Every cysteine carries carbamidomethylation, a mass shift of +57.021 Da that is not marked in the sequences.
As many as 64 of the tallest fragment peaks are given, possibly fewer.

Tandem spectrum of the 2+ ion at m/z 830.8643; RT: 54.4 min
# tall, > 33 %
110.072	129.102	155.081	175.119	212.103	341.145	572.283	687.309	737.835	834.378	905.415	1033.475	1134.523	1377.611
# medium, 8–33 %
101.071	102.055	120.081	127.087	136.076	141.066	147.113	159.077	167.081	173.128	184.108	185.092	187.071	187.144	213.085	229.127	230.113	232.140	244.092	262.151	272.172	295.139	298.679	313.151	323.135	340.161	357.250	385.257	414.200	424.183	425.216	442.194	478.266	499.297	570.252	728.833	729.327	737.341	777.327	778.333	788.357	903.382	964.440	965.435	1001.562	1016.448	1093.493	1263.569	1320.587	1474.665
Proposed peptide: GEPGGQ[Deamidated]TQAFDFYSR (99%)
Monoisotopic mass: 1659.7165 Da
Precursor mass error: -1.5 ppm
Explained intensity: 69%
Protein's organism: Homo sapiens
Precursor neutral mass: 1659.714 Da
Assigned peaks:
ion	m/z
y1	175.119
y2	262.151
y3	425.216
y4	572.283
y5	687.309
y6	834.378
y7	905.415
y8	1033.475
y9	1134.523
y10	1263.569
y11	1320.587
y12	1377.611
y13	1474.665
y13++	737.835
b2	187.071
b4	341.145
y8-NH3	1016.448
y13-H2O++	728.833
y13-NH3++	729.327
b4-H2O	323.135
a2	159.077
a4	313.151
int PG-CO	127.087
int PG	155.081
int PGG	212.103
int TQ	230.113
int GGQ[Deamidated]	244.092
int PGGQ[Deamidated]T	442.194
int PGGQ[Deamidated]TQ	570.252
imm. Q	101.071
imm. E	102.055
imm. F	120.081
imm. Y	136.076

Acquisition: The sample is from Homo sapiens. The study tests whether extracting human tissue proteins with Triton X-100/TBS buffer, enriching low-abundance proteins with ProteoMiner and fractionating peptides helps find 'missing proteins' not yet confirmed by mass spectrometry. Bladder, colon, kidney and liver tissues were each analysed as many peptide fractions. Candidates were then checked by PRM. The sample: material: liver tissue; method: LC-MS/MS, Q Exactive HF. The proteins underwent trypsin digestion. Fragmentation | HCD.